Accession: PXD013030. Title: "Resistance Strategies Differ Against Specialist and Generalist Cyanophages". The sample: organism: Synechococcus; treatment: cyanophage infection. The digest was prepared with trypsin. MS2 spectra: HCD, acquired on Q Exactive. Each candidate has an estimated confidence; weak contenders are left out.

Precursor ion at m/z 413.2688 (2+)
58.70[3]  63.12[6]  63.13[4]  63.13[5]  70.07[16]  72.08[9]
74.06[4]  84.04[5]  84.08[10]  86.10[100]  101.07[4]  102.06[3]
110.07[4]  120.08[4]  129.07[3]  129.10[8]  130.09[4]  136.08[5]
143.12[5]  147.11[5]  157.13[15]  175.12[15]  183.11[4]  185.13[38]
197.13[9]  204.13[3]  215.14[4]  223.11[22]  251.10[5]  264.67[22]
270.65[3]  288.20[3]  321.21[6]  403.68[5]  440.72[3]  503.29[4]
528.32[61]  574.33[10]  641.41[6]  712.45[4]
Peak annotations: 175.12 (y1 +R), 528.32 (y4 +PAK[Carbamidomethyl]), 264.67 (y4^2), 641.41 (y5 +I), 321.21 (y5^2), 712.45 (y6 +A), 185.13 (b2 +IA), 157.13 (a2), 70.07 (immonium P), 86.10 (immonium L/I)
Peptide call: IAIPAK[Carbamidomethyl]R 50%